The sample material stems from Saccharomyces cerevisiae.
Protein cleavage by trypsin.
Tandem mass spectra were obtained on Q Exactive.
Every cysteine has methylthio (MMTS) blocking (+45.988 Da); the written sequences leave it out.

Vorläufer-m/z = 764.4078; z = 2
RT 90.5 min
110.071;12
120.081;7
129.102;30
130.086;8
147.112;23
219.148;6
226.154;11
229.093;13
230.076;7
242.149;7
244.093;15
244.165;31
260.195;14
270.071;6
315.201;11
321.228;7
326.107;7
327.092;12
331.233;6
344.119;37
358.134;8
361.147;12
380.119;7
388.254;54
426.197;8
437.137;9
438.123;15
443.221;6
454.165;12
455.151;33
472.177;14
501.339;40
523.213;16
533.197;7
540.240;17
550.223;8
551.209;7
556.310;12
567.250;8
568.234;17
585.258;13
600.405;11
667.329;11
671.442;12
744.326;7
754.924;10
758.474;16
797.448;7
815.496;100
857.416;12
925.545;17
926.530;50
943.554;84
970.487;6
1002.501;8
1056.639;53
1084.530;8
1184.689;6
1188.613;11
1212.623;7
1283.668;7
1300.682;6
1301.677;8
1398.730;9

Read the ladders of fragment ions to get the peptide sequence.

For the precursor at m/z 764.4078 in charge state 2+, the neutral mass is 1526.801 Da.

y-ion series, C-terminus onward, starting at 19.018 (water plus a proton):
y1 147.112: +128.094 = K
y2 260.195: +113.083 = L/I
y3 331.233: +71.038 = A
y4 388.254: +57.021 = G
y5 501.339: +113.085 = L/I
y6 600.405: +99.066 = V
y7 671.442: +71.037 = A
y8 758.474: +87.032 = S
y9 815.496: +57.022 = G
y10 943.554: +128.058 = Q
y11 1056.639: +113.085 = L/I
y12 1184.689: +128.050 = Q
Between the last y ion and the whole peptide (MH+): 343.12 = a gap, left open

b series from the N-terminal end, starting value H+ (1.007):
b? 229.093: +228.086 = a gap (could be M + P, or N + N, in either order)
b? 344.119: +115.026 = D
b? 472.177: +128.058 = Q
b? 585.258: +113.081 = L/I

The steps fix [228.086]DQLQGSAVLGALK, where a mass stands for residues that they leave open. Mass does not tell L from I, so L stands for either.

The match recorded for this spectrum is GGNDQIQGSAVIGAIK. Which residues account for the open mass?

228.086 Da is GGN, whose residues add up to 228.086.
The whole peptide comes to 1526.805 Da, against 1526.801 measured.

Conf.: 0.99
Identified fragments: y1 (147.112); y2 (260.195); y3 (331.233); y4 (388.254); y5 (501.339); y6 (600.405); y7 (671.442); y8 (758.474); y9 (815.496); y10 (943.554); y11 (1056.639); y12 (1184.689); b3 (229.093); b4 (344.119); b5 (472.177); b6 (585.258); y1-H2O (129.102); y1-NH3 (130.086); y10-H2O (925.545); y10-NH3 (926.530); b4-H2O (326.107); b4-NH3 (327.092); b5-H2O (454.165); b5-NH3 (455.151); b6-H2O (567.250); b6-NH3 (568.234); internal-ND (230.076); internal-QI (242.149); internal-DQ (244.093); internal-NDQ (358.134)